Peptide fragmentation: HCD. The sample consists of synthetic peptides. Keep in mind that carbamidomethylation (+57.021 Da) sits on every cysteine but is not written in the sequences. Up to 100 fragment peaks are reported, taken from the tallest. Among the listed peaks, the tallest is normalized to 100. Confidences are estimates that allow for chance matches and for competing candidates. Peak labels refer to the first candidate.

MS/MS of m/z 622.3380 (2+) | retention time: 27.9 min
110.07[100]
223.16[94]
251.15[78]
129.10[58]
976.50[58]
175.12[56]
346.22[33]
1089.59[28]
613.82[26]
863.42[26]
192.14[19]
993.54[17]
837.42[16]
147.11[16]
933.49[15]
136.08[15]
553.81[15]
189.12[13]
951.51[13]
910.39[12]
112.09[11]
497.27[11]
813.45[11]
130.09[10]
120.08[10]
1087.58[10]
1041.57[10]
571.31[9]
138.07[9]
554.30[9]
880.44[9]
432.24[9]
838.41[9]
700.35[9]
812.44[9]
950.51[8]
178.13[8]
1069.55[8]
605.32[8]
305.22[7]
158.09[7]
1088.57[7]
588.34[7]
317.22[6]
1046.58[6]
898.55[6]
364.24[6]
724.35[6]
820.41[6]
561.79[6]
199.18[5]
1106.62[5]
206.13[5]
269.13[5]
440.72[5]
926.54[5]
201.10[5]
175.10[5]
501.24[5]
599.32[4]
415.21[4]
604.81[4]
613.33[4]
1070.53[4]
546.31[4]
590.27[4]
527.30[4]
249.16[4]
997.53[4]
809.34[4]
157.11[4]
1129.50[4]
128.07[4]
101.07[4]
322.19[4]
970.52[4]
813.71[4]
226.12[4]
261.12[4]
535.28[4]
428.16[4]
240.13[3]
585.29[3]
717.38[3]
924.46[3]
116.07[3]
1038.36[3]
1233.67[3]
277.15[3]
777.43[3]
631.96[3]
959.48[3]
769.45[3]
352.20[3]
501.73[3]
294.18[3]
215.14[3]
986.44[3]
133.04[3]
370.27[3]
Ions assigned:
* 175.12 = y1
* 432.24 = y3
* 588.34 = y4
* 717.38 = y5
* 880.44 = y6
* 440.72 = y6^2+
* 993.54 = y7
* 497.27 = y7^2+
* 1106.62 = y8
* 553.81 = y8^2+
* 251.15 = b2
* 364.24 = b3
* 527.30 = b4
* 812.44 = b6
* 1069.55 = b8
* 535.28 = b8^2+
* 157.11 = y1-18
* 158.09 = y1-17
* 415.21 = y3-17
* 571.31 = y4-17
* 700.35 = y5-17
* 863.42 = y6-17
* 976.50 = y7-17
* 1089.59 = y8-17
* 346.22 = b3-18
* 223.16 = a2
* 1041.57 = a8
* 613.33 = precursor-18^2+
* 613.82 = precursor-17^2+
* 249.16 = internal-LY-28
* 277.15 = internal-LY
* 110.07 = Imm-H
* 112.09 = Imm-R-17
* 136.08 = Imm-Y
Shortlist:
- HLLYERWAR, 0.99
Elemental formula: C58H86N18O13
Error: -0.6 ppm
Intensity explained: 60%
Cleavages seen: 7 of 8
Precursor neutral mass: 1242.661 Da